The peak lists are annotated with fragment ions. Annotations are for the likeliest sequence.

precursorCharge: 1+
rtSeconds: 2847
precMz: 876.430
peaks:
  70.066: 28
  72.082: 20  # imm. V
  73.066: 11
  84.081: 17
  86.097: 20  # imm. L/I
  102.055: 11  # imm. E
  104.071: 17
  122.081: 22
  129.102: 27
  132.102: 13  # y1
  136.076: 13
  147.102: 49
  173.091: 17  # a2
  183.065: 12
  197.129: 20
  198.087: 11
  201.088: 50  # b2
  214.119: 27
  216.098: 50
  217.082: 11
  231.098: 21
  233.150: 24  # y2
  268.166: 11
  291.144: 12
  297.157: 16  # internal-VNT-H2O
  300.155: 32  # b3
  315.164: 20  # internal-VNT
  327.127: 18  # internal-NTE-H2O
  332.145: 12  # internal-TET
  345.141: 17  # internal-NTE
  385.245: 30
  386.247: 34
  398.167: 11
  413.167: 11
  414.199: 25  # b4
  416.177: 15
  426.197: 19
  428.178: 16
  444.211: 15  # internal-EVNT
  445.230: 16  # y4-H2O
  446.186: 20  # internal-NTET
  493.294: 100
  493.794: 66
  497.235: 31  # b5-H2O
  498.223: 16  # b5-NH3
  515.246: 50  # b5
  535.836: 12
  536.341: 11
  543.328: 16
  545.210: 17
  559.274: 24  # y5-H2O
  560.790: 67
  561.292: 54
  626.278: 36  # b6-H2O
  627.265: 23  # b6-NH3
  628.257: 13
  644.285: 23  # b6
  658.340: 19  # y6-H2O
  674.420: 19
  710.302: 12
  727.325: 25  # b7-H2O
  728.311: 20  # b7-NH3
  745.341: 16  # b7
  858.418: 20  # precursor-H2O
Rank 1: AEVNTETL
Probability correct: 99%
Competing matches: none
Intensity explained: 42%
Protein: MYND-type zinc finger-containing chromatin reader ZMYND8 (ZMYND8, Q9ULU4)
Residues: 1075-1082
Measured neutral mass: 875.423 Da
Stretches of unproven order: A1-E2

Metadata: organism=Homo sapiens. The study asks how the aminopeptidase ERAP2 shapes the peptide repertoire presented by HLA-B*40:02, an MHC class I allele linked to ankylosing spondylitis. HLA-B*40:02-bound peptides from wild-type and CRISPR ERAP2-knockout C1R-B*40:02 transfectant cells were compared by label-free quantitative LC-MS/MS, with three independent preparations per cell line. The peptides went into the measurement without being digested by a protease. Acquired on Q Exactive with HCD.